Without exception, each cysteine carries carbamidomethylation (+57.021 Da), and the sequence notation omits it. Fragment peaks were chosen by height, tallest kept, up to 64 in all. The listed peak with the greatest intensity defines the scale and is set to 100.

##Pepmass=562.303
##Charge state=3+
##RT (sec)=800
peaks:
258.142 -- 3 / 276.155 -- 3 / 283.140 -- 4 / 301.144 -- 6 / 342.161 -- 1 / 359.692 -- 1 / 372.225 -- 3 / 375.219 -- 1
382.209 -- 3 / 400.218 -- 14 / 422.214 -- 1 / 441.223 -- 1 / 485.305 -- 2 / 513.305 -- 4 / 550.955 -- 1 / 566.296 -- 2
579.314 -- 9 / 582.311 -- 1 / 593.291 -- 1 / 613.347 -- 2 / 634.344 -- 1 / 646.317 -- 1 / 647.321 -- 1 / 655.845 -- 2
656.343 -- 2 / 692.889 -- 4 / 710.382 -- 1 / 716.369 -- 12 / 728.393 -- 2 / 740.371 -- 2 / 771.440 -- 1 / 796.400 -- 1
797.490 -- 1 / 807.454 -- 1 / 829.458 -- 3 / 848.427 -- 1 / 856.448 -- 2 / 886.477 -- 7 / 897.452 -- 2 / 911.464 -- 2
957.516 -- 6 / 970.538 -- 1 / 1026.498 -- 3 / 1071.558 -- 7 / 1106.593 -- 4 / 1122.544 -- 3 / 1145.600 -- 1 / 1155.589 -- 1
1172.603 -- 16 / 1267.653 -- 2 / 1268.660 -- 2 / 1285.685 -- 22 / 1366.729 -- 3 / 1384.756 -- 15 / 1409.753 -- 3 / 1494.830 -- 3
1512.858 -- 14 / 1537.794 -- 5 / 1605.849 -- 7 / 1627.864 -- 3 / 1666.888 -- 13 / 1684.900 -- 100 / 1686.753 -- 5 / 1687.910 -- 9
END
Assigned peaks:
276.16 → y2
375.22 → y3
579.31 → y5
716.37 → y6
829.46 → y7
886.48 → y8
957.52 → y9
1071.56 → y10
1172.60 → y11
1285.69 → y12
1384.76 → y13
692.89 → y13^2
1512.86 → y14
1627.86 → y15
400.22 → b4
513.31 → b5
728.39 → b7
856.45 → b9
1106.59 → b11
582.31 → b12^2
655.85 → b13^2
1409.75 → b14
258.14 → y2-H2O
1155.59 → y11-NH3
1268.66 → y12-NH3
634.34 → y12-H2O^2
1494.83 → y14-H2O
283.14 → b3-H2O
382.21 → b4-H2O
710.38 → b7-H2O
1145.60 → b12-H2O
372.23 → a4
485.31 → a5
1684.90 → prec
441.22 → internal HGFV
656.34 → b13^2+i
Shortlist:
1. GDKVITNAGLHGFVEK (secure, 99%)
PTMs: none
Calculated monoisotopic mass: 1683.8944 Da
Intensity explained: 78%
Source protein: Sec translocon accessory complex subunit YajC (Amuc_0275, B2UMR1)
Taxon: Akkermansia muciniphila
Observed mass: 1683.887 Da
Order not fixed by the main ion series: E15-K16

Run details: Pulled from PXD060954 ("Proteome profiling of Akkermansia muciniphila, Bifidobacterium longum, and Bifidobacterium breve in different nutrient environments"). Sample origin: Akkermansia muciniphila ATCC BAA-835. enzyme=trypsin. The instrument was timsTOF Pro.